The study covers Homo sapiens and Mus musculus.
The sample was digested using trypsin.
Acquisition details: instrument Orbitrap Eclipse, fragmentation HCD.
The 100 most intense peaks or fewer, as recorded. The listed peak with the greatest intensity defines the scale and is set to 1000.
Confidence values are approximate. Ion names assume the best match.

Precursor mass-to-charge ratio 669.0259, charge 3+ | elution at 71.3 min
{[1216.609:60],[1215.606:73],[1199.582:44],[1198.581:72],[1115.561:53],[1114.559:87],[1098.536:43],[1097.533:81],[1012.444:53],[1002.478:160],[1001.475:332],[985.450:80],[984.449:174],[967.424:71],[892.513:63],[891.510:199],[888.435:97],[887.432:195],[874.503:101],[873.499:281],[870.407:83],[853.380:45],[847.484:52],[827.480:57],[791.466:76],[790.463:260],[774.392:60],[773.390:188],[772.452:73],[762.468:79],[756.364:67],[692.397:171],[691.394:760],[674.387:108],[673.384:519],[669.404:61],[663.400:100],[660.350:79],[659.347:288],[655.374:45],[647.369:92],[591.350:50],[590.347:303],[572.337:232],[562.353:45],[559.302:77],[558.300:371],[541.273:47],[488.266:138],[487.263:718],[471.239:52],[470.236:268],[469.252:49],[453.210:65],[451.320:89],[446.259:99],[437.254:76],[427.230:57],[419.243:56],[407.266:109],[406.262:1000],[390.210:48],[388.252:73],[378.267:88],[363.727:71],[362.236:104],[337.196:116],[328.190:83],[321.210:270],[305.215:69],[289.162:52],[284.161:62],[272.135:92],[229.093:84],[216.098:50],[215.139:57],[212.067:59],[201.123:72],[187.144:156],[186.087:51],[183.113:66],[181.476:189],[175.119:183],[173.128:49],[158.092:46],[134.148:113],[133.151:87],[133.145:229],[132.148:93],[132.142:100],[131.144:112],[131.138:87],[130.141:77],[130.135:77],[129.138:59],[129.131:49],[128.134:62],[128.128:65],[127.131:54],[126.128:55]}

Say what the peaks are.
| m/z | ion |
|---|---|
| 126.128 | reporter |
| 127.131 | reporter |
| 128.128 | reporter |
| 128.134 | reporter |
| 129.131 | reporter |
| 129.138 | reporter |
| 130.135 | reporter |
| 130.141 | reporter |
| 131.138 | reporter |
| 131.144 | reporter |
| 132.142 | reporter |
| 132.148 | reporter |
| 133.145 | reporter |
| 133.151 | reporter |
| 134.148 | reporter |
| 158.092 | y1-NH3 |
| 173.128 | int TV-CO |
| 175.119 | y1 |
| 183.113 | int TV-H2O |
| 187.144 | int TL-CO |
| 201.123 | int TV |
| 215.139 | int TL |
| 216.098 | int NT |
| 229.093 | int NN |
| 272.135 | y2-NH3 |
| 289.162 | y2 |
| 305.215 | tag ion |
| 378.267 | a1 |
| 390.210 | y3 |
| 406.262 | b1 |
| 407.266 | b1 13C |
| 469.252 | y4-H2O |
| 470.236 | y4-NH3 |
| 471.239 | y4-NH3 13C |
| 487.263 | y4 |
| 488.266 | y4 13C |
| 541.273 | y5-NH3 |
| 558.300 | y5 |
| 559.302 | y5 13C |
| 562.353 | a3 |
| 572.337 | b3-H2O |
| 590.347 | b3 |
| 591.350 | b3 13C |
| 659.347 | y6 |
| 660.350 | y6 13C |
| 663.400 | a4 |
| 673.384 | b4-H2O |
| 674.387 | b4-H2O 13C |
| 691.394 | b4 |
| 692.397 | b4 13C |
| 756.364 | y7-NH3 |
| 762.468 | a5 |
| 772.452 | b5-H2O |
| 773.390 | y7 |
| 774.392 | y7 13C |
| 790.463 | b5 |
| 791.466 | b5 13C |
| 870.407 | y8-NH3 |
| 873.499 | b6-H2O |
| 874.503 | b6-H2O 13C |
| 887.432 | y8 |
| 888.435 | y8 13C |
| 891.510 | b6 |
| 892.513 | b6 13C |
| 984.449 | y9-NH3 |
| 985.450 | y9-NH3 13C |
| 1001.475 | y9 |
| 1002.478 | y9 13C |
| 1097.533 | y10-NH3 |
| 1098.536 | y10-NH3 13C |
| 1114.559 | y10 |
| 1115.561 | y10 13C |
| 1198.581 | y11-NH3 |
| 1199.582 | y11-NH3 13C |
| 1215.606 | y11 |
| 1216.609 | y11 13C |

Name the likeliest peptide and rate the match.
(tmtpro)-TPSTVTLNNNTAPTNR, 0.99

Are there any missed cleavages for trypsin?
It has none.

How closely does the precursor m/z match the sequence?
With a calculated m/z of 669.0260, the error comes to -0.1 ppm.

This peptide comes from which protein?
Kinase D-interacting substrate of 220 kDa (Kidins220, E9Q9B7, Mus musculus), residues 1702 to 1717 (shared; other genes: 1).

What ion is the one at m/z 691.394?
The signal at m/z 691.394 corresponds to b4, namely the first 4 residues (TPST), charge 1+.